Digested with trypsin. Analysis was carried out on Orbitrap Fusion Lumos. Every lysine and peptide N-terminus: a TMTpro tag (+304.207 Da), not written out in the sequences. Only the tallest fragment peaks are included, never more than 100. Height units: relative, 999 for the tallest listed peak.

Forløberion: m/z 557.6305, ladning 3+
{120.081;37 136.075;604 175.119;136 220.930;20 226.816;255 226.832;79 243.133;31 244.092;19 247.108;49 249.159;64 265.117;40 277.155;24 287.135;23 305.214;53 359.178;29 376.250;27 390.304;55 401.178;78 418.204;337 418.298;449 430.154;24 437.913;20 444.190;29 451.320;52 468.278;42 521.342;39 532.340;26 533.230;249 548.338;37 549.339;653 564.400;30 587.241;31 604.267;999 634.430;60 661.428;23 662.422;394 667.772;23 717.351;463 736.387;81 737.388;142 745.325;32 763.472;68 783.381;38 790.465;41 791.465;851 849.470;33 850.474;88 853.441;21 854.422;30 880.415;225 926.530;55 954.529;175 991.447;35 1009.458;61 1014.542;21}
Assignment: LMLEYIADNER, confident, 99%
Mods: only the fixed ones; Matched intensity: 83%; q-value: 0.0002; Measured neutral mass: 1669.870 Da; Stretches of unproven order: N9-E10
Annotation: 175.119 is y1 +R | 418.204 is y3 +NE | 533.230 is y4 +D | 604.267 is y5 +A | 717.351 is y6 +I | 359.178 is y6²⁺ | 880.415 is y7 +Y | 1009.458 is y8 +E | 418.298 is b1 +L | 549.339 is b2 +M | 662.422 is b3 +L | 791.465 is b4 +E | 954.529 is b5 +Y | 287.135 is y2-NH3 | 401.178 is y3-NH3 | 587.241 is y5-NH3 | 991.447 is y8-H2O | 390.304 is a1 | 521.342 is a2 | 634.430 is a3 | 763.472 is a4 | 926.530 is a5 | 243.133 is int LE | 244.092 is int NE | 249.159 is int YI-CO | 277.155 is int YI | 430.154 is int ADNE | 136.075 is immonium Y | 305.214 is cleaved tag